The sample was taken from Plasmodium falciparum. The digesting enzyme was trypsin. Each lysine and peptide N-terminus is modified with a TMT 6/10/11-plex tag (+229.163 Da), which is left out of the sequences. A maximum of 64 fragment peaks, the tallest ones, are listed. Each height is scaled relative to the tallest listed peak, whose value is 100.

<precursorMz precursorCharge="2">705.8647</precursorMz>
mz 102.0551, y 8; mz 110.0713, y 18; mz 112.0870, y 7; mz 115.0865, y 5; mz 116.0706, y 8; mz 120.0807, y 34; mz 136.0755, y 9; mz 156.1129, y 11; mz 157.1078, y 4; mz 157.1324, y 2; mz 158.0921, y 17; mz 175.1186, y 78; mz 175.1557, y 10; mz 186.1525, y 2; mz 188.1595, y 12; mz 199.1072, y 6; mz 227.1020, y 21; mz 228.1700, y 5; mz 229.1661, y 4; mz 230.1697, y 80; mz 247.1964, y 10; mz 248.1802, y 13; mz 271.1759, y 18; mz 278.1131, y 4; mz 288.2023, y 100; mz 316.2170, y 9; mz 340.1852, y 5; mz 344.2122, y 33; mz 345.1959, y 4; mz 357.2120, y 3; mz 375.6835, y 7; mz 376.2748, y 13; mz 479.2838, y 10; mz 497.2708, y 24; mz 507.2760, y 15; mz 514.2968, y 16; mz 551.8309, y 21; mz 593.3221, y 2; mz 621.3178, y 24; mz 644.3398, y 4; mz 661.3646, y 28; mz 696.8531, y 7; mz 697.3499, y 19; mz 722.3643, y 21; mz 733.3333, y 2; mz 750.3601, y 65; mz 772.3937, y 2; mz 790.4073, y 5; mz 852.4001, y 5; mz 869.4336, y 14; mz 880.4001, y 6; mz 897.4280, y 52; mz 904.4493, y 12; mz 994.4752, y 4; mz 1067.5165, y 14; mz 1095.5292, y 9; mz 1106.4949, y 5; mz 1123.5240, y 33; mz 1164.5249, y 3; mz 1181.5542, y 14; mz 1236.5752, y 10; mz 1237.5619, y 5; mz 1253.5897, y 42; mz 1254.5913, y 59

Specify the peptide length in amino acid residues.
Its length is 9 residues.

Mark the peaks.
immonium E 102.0551 | immonium R-NH3 112.0870 | immonium F 120.0807 | immonium Y 136.0755 | y(1)-H2O 157.1078 | y(1)-NH3 158.0921 | y(1) 175.1186 | int(PE-CO) 199.1072 | int(PE) 227.1020 | cleaved tag 230.1697 | y(2)-NH3 271.1759 | int(YN) 278.1131 | y(2) 288.2023 | a(1) 316.2170 | int(PEL) 340.1852 | b(1) 344.2122 | a(2) 479.2838 | y(4)-NH3 497.2708 | b(2) 507.2760 | y(4) 514.2968 | a(3) 593.3221 | b(3) 621.3178 | y(5)-NH3 644.3398 | y(5) 661.3646 | p-H2O++ 696.8531 | p-NH3++ 697.3499 | a(4) 722.3643 | b(4)-NH3 733.3333 | b(4) 750.3601 | y(6)-H2O 772.3937 | y(6) 790.4073 | a(5) 869.4336 | b(5)-NH3 880.4001 | b(5) 897.4280 | y(7) 904.4493 | b(6) 994.4752 | y(8) 1067.5165 | a(7) 1095.5292 | b(7)-NH3 1106.4949 | b(7) 1123.5240

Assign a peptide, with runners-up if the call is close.
  NYNEFPELR (99%)

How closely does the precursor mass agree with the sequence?
By calculation the m/z is 705.8644, which means an error of +0.4 ppm.

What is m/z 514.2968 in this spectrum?
Peak m/z 514.2968 -> y(4): the last 4 residues (PELR), charge 1+.

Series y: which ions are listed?
y1, y2, y4, y5, y6, y7 and y8.

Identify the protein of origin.
Eukaryotic translation initiation factor 3 subunit M (PF3D7_0418200, Q8I1Q5), residues 140 to 148.